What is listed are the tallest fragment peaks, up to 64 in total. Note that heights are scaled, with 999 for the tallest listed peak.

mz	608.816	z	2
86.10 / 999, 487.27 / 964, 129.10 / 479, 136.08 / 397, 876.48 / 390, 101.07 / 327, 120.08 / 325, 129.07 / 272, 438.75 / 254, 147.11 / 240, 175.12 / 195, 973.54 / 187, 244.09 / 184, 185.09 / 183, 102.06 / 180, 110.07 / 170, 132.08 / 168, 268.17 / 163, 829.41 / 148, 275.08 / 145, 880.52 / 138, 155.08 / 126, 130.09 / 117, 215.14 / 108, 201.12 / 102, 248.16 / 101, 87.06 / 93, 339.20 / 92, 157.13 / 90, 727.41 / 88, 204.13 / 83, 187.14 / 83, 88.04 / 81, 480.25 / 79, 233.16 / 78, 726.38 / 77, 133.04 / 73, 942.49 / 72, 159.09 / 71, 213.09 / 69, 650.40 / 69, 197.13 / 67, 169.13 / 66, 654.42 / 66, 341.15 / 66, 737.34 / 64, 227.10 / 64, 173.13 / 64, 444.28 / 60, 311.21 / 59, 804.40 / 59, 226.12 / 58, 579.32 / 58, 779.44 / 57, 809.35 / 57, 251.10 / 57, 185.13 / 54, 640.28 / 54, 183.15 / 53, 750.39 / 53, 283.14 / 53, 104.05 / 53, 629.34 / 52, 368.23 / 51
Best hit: GADPPEFAALTK (prob. 99%)
Chemical formula: C55H85N13O18 | Explained intensity: 62% | Cleavages seen: 6 of 11 | Order not shown by the fragments: G1-A2, E6-L10
Matched peaks: 86.10 = L/I immonium | 88.04 = D immonium | 101.07 = a2 | 102.06 = E immonium | 120.08 = F immonium | 129.07 = b2 | 129.10 = y1-H2O | 130.09 = y1-NH3 | 147.11 = y1 | 157.13 = internal-AL-CO | 185.09 = internal-DP-CO | 185.13 = internal-AL | 187.14 = internal-LT-CO | 197.13 = internal-LT-H2O | 213.09 = internal-DP | 215.14 = internal-LT | 227.10 = internal-PE | 244.09 = b3 | 248.16 = y2 | 341.15 = b4 | 438.75 = y8++ | 487.27 = y9++ | 779.44 = y7 | 876.48 = y8 | 973.54 = y9

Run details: Species in the dataset: Homo sapiens and Mus musculus. Sample details: strain: hiPSC-derived induced neurons; material: induced neurons; time: 3 weeks; extract: postsynaptic density fraction. The enzyme used for digestion was trypsin. Recorded with HCD fragmentation (instrument: Q Exactive).